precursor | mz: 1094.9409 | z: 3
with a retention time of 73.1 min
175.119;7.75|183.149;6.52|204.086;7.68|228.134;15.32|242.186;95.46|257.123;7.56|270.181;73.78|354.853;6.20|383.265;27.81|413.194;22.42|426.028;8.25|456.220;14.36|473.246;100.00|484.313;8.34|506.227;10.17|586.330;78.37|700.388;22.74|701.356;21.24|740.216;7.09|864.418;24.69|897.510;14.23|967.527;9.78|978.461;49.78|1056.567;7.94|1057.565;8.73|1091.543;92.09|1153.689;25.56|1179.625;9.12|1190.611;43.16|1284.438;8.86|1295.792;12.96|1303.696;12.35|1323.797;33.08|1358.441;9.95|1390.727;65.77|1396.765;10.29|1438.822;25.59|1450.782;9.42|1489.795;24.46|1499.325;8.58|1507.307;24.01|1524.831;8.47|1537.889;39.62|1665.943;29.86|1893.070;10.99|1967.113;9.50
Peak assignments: 175.12 = y1; 473.25 = y4; 586.33 = y5; 701.36 = y6; 864.42 = y7; 978.46 = y8; 1091.54 = y9; 1190.61 = y10; 1303.70 = y11; 1390.73 = y12; 1489.80 = y13; 1450.78 = y26^2; 1507.31 = y27^2; 270.18 = b2; 383.27 = b3; 484.31 = b4; 700.39 = b6; 1153.69 = b10; 1323.80 = b12; 1438.82 = b13; 1537.89 = b14; 1665.94 = b15; 897.51 = b16^2; 1893.07 = b17; 456.22 = y4-17; 1396.77 = b25-18^2; 242.19 = a2; 228.13 = internal-VQ; 257.12 = internal-QQ; 506.23 = internal-INYD
First choice: [Carbamidomethyl]-VLITTDLLARGIDVQQVSLVINYDLPSNR, tentative

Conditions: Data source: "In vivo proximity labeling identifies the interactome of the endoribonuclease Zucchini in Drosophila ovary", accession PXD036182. The sample was taken from Drosophila melanogaster. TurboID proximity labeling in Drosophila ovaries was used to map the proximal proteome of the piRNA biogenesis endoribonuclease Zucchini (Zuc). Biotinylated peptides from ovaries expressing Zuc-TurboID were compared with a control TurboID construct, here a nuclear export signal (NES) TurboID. Sample details: material: ovary; extract: streptavidin-enriched biotinylated peptides. The protease used was trypsin. Tandem mass spectra were obtained on Orbitrap Eclipse by means of HCD fragmentation.